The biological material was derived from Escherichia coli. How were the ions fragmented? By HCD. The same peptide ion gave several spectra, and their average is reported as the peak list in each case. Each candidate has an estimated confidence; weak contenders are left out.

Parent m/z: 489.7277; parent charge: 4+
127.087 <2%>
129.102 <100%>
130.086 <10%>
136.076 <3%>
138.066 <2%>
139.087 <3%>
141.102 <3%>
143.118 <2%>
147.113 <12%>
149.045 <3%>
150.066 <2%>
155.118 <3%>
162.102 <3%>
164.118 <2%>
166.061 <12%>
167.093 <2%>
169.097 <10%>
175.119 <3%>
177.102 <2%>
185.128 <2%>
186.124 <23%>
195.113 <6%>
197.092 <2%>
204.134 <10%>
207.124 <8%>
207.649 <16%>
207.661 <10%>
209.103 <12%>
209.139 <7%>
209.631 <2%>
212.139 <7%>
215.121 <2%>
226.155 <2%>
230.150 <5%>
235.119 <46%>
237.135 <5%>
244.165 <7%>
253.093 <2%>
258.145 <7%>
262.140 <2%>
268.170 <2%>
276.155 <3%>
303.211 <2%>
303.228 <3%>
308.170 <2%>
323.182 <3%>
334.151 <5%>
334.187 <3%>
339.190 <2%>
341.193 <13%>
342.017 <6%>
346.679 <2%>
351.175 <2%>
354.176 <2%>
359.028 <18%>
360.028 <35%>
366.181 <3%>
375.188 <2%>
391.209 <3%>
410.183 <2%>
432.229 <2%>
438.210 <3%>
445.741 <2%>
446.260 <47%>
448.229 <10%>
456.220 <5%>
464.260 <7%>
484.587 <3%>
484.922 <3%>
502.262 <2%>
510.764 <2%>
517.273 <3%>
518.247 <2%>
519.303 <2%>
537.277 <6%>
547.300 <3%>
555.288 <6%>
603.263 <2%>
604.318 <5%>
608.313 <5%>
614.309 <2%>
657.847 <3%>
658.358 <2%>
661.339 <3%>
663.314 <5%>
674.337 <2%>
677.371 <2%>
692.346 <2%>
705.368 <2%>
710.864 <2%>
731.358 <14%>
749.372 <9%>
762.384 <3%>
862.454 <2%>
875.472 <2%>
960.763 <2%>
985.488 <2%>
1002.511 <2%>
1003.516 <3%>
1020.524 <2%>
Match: TKPH(ph)VNVGT(ph)IGHVDHGK, moderate, 65%; else T(ph)KPH(ph)VNVGTIGHVDHGK, very weak, 30%
Peak identities for the first candidate: 129.102 -> y(1)-18, 186.124 -> y(2)-18, 731.358 -> y(7)-18, 341.193 -> y(3), 147.113 -> y(1), 204.134 -> y(2), 130.086 -> y(1)-17, 749.372 -> y(7), 212.139 -> b(2)-18, 555.288 -> y(5), 537.277 -> y(5)-18, 608.313 -> y(12)-98(2+), 230.150 -> b(2), 456.220 -> y(4), 438.210 -> y(4)-18, 366.181 -> y(7)-18(2+), 1003.516 -> y(10)-98 13C, 323.182 -> y(3)-18, 657.847 -> y(13)-98(2+), 674.337 -> y(6)-18, 1002.511 -> y(10)-98, 375.188 -> y(7)(2+), 862.454 -> y(8), 346.679 -> y(6)(2+), 692.346 -> y(6), 308.170 -> internal-IGH, 658.358 -> y(13)-98(2+) 13C